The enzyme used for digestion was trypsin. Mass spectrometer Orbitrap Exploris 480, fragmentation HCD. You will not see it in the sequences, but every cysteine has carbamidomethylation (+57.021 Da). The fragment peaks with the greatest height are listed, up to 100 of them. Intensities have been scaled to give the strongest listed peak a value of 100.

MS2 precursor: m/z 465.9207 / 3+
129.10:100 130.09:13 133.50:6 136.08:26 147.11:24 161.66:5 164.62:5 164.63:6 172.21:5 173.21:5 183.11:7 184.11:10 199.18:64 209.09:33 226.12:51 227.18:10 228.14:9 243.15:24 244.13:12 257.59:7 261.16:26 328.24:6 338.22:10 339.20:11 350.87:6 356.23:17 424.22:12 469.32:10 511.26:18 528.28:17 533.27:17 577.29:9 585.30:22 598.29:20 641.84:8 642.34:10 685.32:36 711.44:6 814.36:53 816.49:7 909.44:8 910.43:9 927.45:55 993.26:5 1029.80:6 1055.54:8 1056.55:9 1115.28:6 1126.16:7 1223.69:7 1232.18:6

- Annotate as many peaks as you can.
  {"y(1)": 147.11, "y(2)": 261.16, "y(3)": 424.22, "y(4)": 511.26, "y(5)": 598.29, "y(6)": 685.32, "y(7)": 814.36, "y(8)": 927.45, "y(9)": 1055.54, "y(9) 2+": 528.28, "y(10) 2+": 585.30, "y(11) 2+": 641.84, "b(2)": 227.18, "b(4)": 469.32, "b(6)": 711.44, "y(1)-H2O": 129.10, "y(1)-NH3": 130.09, "y(2)-H2O": 243.15, "y(2)-NH3": 244.13, "y(8)-H2O": 909.44, "a(2)": 199.18, "int(LN)": 228.14, "int(LNK)": 356.23, "immonium Y": 136.08, "y(11) 2+ M+1": 642.34, "y(9) M+1": 1056.55}

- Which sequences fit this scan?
  LLNKLESSSYNK
Certainty: 99%
Also possible: -